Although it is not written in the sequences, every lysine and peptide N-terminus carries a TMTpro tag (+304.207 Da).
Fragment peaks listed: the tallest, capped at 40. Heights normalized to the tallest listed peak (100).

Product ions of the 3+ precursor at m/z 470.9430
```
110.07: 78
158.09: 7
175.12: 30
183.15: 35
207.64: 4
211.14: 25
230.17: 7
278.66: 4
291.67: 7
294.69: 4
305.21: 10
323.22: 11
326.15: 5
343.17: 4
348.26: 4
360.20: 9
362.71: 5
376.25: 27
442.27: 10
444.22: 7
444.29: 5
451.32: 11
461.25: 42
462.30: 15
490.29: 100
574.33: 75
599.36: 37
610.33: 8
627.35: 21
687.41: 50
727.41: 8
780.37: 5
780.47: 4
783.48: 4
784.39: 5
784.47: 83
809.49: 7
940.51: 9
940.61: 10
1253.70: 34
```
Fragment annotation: 175.12 is y1 +R | 360.20 is y3 +GQ | 461.25 is y4 +T | 574.33 is y5 +L | 687.41 is y6 +L | 784.47 is y7 +P | 376.25 is b1 +A | 490.29 is b2 +N | 627.35 is b3 +H | 362.71 is b4++ +P | 158.09 is y1-NH3 | 343.17 is y3-NH3 | 444.22 is y4-NH3 | 278.66 is y5-H2O++ | 610.33 is b3-NH3 | 348.26 is a1 | 462.30 is a2 | 599.36 is a3 | 183.15 is internal PL-CO | 211.14 is internal PL | 110.07 is H immonium | 305.21 is intact tag
Ranking:
1) ANHPLLTGQR - confident, 99%
Elemental formula: C55[13C]7H104N18[15N]2O17
Error: +0.6 ppm
Intensity explained: 82%
Backbone bonds with an ion: 8 of 9
Species: Mus musculus
Precursor neutral mass: 1409.807 Da
Order not shown by the fragments: G8-Q9

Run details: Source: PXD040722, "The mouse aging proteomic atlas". Sampled organism(s): Mus musculus. Sample conditions: strain: C57BL/6J; genotype: wild type; mixed in run: ages 6, 15, 24 and 30 months. Cleaved with trypsin. Spectrometer: Orbitrap Fusion Lumos.